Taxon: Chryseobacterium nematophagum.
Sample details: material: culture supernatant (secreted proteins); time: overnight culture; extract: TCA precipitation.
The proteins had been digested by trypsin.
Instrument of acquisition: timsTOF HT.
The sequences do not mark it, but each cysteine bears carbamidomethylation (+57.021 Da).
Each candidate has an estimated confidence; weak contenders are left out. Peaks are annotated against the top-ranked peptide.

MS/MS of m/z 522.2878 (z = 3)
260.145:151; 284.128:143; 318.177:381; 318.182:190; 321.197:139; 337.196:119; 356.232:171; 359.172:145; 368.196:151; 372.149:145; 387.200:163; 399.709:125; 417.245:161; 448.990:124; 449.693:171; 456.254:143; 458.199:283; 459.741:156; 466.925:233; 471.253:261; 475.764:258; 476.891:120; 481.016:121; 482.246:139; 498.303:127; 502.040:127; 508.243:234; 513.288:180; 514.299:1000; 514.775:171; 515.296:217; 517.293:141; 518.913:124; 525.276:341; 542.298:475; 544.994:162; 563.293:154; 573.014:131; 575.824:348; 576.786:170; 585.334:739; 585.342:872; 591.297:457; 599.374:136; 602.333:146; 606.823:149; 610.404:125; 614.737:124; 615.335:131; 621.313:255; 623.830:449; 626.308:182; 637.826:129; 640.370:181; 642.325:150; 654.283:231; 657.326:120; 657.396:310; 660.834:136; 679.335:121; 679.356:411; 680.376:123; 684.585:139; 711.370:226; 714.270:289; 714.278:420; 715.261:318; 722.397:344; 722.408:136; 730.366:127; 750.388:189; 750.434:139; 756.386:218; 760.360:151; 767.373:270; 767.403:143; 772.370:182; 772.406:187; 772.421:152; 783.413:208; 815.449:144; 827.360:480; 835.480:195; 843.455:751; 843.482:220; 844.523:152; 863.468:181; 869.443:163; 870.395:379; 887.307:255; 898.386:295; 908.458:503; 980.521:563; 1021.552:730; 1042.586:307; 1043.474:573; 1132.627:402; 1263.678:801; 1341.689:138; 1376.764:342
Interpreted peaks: 318.18 (y(3)), 417.25 (y(4)), 514.30 (y(5)), 585.33 (y(6)), 722.40 (y(7)), 908.46 (y(9)), 1021.55 (y(10)), 1263.68 (y(12)), 1376.76 (y(13)), 657.40 (b(6)), 772.42 (b(7)), 843.46 (b(8)), 980.52 (b(9)), 623.83 (y(12)-NH3^2+), 680.38 (y(13)-NH3^2+), 640.37 (b(6)-NH3), 482.25 (b(9)-NH3^2+), 615.34 (b(12)-H2O^2+), 471.25 (int NKID)
ID: STINKIDAHAPVNGK
Est. probability: 0.99
Formula: C67H113N21O22 | Calculated mass: 1563.8369 Da | Precursor mass error: +3.0 ppm | Backbone bonds with an ion: 10 of 14 | Order not shown by the fragments: S1-T2, N4-K5, N13-K15